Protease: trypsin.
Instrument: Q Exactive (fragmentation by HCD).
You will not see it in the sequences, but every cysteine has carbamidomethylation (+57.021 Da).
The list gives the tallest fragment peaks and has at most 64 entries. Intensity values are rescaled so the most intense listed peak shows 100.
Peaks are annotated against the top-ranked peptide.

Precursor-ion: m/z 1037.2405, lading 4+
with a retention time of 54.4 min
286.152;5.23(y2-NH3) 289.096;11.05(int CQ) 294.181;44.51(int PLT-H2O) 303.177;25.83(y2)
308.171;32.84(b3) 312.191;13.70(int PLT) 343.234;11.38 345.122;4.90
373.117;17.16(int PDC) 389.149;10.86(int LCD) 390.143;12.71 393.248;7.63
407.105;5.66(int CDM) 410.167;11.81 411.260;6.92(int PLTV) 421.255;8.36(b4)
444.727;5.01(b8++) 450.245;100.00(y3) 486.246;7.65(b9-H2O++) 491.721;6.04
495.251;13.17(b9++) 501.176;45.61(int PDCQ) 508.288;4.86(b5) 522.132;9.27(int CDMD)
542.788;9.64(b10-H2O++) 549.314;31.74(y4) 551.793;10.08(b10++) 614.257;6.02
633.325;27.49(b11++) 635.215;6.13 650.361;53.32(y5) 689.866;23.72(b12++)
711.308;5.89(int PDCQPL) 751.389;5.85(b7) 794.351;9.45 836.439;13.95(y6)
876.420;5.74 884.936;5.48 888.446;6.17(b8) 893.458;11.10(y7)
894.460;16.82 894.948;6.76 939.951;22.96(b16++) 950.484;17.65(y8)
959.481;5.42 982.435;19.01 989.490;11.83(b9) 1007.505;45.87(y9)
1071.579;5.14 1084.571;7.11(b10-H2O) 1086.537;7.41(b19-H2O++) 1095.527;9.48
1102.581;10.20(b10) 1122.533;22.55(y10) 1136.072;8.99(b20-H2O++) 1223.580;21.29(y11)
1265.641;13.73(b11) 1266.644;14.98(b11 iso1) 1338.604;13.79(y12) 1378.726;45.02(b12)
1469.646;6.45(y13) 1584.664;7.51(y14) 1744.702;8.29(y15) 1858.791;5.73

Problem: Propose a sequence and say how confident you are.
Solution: GHILSGWHTIYLPDCQPLTVLCDMDTDGGGWTVFQR [0.99]

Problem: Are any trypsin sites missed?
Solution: Count: 0.

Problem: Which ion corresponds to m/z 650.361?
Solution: You are looking at y5 at m/z 650.361, which corresponds to the last 5 residues (TVFQR), charge 1+.

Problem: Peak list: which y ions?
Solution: y2, y3, y4, y5, y6, y7, y8, y9, y10, y11, y12, y13, y14 and y15.

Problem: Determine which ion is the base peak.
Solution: At m/z 450.245 the ion is y3, which denotes the last 3 residues (FQR), charge 1+.